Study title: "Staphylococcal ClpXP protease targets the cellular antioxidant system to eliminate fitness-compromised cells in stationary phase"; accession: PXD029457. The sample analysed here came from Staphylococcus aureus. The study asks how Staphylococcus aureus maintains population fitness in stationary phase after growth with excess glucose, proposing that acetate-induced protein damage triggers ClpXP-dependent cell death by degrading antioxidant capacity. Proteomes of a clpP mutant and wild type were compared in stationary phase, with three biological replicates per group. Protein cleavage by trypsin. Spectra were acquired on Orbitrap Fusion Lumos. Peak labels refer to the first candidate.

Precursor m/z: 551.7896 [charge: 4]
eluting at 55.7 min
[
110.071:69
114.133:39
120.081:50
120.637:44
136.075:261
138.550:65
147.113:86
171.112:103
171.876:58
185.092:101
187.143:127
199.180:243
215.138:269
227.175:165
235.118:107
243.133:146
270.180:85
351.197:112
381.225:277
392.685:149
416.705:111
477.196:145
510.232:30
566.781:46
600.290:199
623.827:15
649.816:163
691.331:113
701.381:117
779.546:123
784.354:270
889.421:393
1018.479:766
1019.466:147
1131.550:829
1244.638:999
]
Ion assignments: 1244.64 -> y11, 1131.55 -> y10, 1018.48 -> y9, 889.42 -> y8, 381.23 -> y3, 215.14 -> int(TI), 136.08 -> imm. Y, 199.18 -> int(II-CO), 227.18 -> int(II), 243.13 -> int(IE), 477.20 -> int(PSYE), 187.14 -> int(TI-CO), 691.33 -> int(PSYETI), 416.71 -> y7^2, 235.12 -> int(PH), 171.11 -> b2, 185.09 -> int(PS), 147.11 -> y1, 270.18 -> b3, 110.07 -> imm. H
Best candidate: LGVPSYETIIIEGHNAEPHK
Reliability: probable
Precursor mass error: +0.9 ppm
Cleavages seen: 9 of 19
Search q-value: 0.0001
Protein: FMN-dependent NADH:quinone oxidoreductase (azoR, Q932K5)
Residues: 170-189
Organism: Staphylococcus aureus
Precursor neutral mass: 2203.129 Da
Termini: one end was not made by the enzyme
Order not shown by the fragments: L1-G2, P4-I9, H14-E17, P18-H19